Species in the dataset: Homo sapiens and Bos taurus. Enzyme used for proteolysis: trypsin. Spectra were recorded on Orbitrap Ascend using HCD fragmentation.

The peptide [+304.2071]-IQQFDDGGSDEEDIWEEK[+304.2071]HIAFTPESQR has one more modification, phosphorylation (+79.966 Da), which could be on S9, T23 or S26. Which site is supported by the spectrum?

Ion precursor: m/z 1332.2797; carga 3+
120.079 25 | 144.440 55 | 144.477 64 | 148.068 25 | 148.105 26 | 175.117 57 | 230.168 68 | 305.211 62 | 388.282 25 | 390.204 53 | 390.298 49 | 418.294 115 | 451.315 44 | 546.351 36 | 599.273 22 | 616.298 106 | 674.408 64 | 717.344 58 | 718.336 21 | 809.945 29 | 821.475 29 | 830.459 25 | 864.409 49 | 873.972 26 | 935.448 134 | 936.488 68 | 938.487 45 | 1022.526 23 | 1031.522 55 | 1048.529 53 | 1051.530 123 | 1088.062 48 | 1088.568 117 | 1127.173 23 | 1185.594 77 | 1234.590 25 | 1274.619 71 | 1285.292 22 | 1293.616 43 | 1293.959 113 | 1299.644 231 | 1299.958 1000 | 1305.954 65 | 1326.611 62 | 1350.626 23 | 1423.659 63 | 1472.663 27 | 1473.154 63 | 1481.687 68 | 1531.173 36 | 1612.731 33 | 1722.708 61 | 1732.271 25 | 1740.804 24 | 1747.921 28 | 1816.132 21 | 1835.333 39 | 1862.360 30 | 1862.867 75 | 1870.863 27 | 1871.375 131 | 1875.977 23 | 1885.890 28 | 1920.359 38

The location is S9: [+304.2071]-IQQFDDGGS[+79.9663]DEEDIWEEK[+304.2071]HIAFTPESQR. On the basis of y6 at 717.344, y8 at 935.448 and y18(2+) at 1274.619, the site that fits is S9, not T23. S9 accounts for y5 at 616.298, y8 at 935.448 and y18(2+) at 1274.619, which S26 cannot do.

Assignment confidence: near certain
Explained peaks: 120.08 -> immonium F; 175.12 -> y1; 305.21 -> cleaved tag; 390.20 -> y3; 390.30 -> a1; 418.29 -> b1; 546.35 -> b2; 599.27 -> y5-NH3; 616.30 -> y5; 674.41 -> b3; 717.34 -> y6; 821.48 -> b4; 864.41 -> y7; 873.97 -> y12(2+); 935.45 -> y8; 938.49 -> y13(2+); 1022.53 -> y14-H2O(2+); 1031.52 -> y14(2+); 1048.53 -> y9; 1051.53 -> b6; 1088.06 -> y15(2+); 1088.57 -> y15(2+)+i; 1185.59 -> y10; 1234.59 -> b9-H3PO4; 1274.62 -> y18(2+); 1326.61 -> precursor-NH3(3+); 1423.66 -> y22-H3PO4(2+); 1472.66 -> y22(2+); 1473.15 -> y22(2+)+i; 1722.71 -> b13-H3PO4; 1875.98 -> y13